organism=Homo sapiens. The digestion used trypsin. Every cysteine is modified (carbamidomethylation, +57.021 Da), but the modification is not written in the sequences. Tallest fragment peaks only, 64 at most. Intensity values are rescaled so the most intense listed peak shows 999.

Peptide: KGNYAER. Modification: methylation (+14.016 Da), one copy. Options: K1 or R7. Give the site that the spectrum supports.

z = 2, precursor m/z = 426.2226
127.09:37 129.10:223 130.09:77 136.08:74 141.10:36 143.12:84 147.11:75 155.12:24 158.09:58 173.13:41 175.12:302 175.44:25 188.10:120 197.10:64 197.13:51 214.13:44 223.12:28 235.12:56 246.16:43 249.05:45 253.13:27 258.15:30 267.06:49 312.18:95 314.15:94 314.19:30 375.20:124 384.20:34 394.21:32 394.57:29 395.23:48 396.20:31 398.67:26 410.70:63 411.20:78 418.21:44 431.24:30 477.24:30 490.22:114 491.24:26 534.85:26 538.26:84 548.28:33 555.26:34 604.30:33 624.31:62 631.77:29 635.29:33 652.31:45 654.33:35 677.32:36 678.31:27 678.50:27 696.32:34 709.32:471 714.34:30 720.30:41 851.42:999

K[Methyl]GNYAER, with K1 as the site. Agreement with y1 at 175.12, y3 at 375.20 and y6 at 709.32 is found for K1 but not for R7.

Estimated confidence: 90%
Peak annotations: {"175.12": "y1", "375.20": "y3", "538.26": "y4", "652.31": "y5", "709.32": "y6", "314.19": "b3", "477.24": "b4", "548.28": "b5", "677.32": "b6", "158.09": "y1-NH3", "635.29": "y5-NH3", "136.08": "Y immonium"}